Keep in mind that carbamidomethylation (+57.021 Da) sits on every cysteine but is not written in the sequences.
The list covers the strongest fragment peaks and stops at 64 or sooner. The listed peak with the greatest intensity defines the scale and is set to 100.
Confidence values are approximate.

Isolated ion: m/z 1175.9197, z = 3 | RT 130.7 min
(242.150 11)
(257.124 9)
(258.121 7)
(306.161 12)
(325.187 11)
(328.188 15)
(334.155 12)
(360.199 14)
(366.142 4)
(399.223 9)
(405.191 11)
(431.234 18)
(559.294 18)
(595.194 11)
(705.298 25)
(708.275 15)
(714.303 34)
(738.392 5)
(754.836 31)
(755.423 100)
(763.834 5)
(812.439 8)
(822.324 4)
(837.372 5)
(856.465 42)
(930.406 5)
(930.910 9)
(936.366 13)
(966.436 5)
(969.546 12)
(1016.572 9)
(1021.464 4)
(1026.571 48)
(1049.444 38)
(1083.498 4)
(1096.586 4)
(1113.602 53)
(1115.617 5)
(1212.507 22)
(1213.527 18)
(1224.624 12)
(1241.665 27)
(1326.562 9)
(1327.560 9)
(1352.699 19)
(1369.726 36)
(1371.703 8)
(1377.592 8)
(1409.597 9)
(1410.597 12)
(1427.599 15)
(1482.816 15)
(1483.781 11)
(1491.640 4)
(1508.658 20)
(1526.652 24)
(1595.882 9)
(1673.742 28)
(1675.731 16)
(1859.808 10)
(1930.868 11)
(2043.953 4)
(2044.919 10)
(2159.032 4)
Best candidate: [Gln->pyro-Glu]-QADCHINNLYNTVFWALIQQSGLTPVQAQGR
How sure: high
Molecular formula: C156H237N45O47S
Error: +3.2 ppm
Explained intensity: 85%
Backbone bonds with an ion: 23 of 30
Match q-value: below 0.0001
Protein match: Probable tRNA(His) guanylyltransferase (THG1L, Q9NWX6)
Residues: 177-207
Order not shown by the fragments: Q1-H5, P25-V26, Q29-R31
What each peak is: 242.150 int(IQ), 257.124 int(QQ), 306.161 int(FW-CO), 325.187 int(PVQ), 334.155 int(FW), 360.199 y3, 405.191 int(FWA), 431.234 y4, 559.294 y5, 595.194 b5, 705.298 b12-H2O++, 708.275 b6, 714.303 b12++, 738.392 y7-NH3, 754.836 b13-H2O++, 755.423 y7, 763.834 b13++, 822.324 b7, 837.372 b14++, 856.465 y8, 930.406 b15++, 930.910 b15++ iso1, 936.366 b8, 969.546 y9, 1026.571 y10, 1049.444 b9, 1096.586 y11-NH3, 1113.602 y11, 1212.507 b10, 1224.624 y12-NH3, 1241.665 y12, 1326.562 b11, 1327.560 b11 iso1, 1352.699 y24++, 1369.726 y13, 1409.597 b12-H2O, 1410.597 b12-NH3, 1427.599 b12, 1482.816 y14, 1508.658 b13-H2O, 1526.652 b13, 1595.882 y15, 1673.742 b14, 1859.808 b15, 1930.868 b16, 2043.953 b17

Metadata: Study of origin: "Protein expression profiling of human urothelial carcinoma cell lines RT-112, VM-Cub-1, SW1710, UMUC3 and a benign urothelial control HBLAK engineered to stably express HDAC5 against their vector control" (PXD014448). The sample was prepared from Homo sapiens. The sample: strain: UM-UC-3; material: cultured cells; genotype: empty vector control; health: urothelial carcinoma; medium: DMEM GlutaMAX with 10% fetal calf serum. The peptides result from digestion with trypsin. Mass spectrometer: Q Exactive. Fragmentation method: HCD.